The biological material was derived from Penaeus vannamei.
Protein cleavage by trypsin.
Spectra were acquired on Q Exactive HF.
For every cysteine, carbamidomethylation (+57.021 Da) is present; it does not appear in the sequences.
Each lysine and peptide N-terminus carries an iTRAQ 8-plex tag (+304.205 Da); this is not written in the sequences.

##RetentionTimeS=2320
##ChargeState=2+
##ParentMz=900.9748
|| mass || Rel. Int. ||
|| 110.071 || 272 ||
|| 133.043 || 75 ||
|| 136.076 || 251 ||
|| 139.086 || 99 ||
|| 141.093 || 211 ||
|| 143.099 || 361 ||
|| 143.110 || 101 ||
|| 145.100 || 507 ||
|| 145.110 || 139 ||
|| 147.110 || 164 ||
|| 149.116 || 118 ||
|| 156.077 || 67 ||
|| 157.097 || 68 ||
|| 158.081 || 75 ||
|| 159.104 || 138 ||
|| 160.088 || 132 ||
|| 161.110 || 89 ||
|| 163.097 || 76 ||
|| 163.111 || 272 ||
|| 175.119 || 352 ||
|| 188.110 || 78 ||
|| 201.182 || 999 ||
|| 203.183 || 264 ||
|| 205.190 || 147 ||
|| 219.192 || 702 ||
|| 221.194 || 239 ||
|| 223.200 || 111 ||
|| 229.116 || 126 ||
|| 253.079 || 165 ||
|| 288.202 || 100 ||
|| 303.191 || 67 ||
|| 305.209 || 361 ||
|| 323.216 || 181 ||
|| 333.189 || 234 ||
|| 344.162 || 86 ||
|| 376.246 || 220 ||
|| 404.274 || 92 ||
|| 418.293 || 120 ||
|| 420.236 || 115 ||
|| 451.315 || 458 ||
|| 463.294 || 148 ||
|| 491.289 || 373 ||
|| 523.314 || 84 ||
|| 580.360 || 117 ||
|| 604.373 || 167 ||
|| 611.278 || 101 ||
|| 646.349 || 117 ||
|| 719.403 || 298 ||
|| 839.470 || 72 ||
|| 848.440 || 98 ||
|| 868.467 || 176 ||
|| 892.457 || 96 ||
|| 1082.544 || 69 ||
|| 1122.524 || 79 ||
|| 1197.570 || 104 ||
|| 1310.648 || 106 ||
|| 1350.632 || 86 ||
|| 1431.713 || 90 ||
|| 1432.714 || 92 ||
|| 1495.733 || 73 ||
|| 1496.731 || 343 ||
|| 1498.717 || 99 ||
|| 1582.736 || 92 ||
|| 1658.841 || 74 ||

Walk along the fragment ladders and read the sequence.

The precursor ion at m/z 900.9748 carries charge 2+, so its neutral mass is 1799.935 Da.

The y series is read from the C-terminus and starts from water plus a proton (19.018):
y1 451.315: +432.297 = K(+304.21)
y2 580.360: +129.045 = E
y4 839.470: +259.110 = maybe C(+57.02) + V, or M + Q; order not shown
y6 1082.544: +243.074 = maybe D + Q, or E + N; order not shown
y7 1197.570: +115.026 = D
y8 1310.648: +113.078 = L/I
End of the y ladder to MH+: 490.29 = W with the terminal +304.21

Take a proton (1.007) as the start and read the b series from the N-terminus:
b1 491.289: +490.282 = W with the terminal +304.21
b2 604.373: +113.084 = L/I
b3 719.403: +115.030 = D
b4 848.440: +129.037 = E
b6 1122.524: +274.084 = maybe C(+57.02) + N; order not shown
b8 1350.632: +228.108 = maybe D + L/I, or E + V, or M + P; order not shown
Last b ion to whole peptide (MH+, less water): 432.30 = K(+304.21)

Joining the ladders at b 848.440 and y 839.470: 114.04 = N
Joining the ladders at b 1122.524 and y 839.470: 160.04 = C(+57.02)
Joining the ladders at b 1122.524 and y 580.360: 99.07 = V

Record: peptide WLDENCVEK, matched; mass 1799.934 Da, calculated. Caveat: nothing in these steps tells L from I.

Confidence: firm, 99%
Marked peaks:
imm. C(cam): 133.043
y(4)^2: 420.236
y(1): 451.315
a(1): 463.294
b(1): 491.289
y(2): 580.360
b(2): 604.373
b(3): 719.403
y(4): 839.470
b(4): 848.440
parent-NH3^2: 892.457
y(6): 1082.544
b(6): 1122.524
y(7): 1197.570
y(8): 1310.648
b(8): 1350.632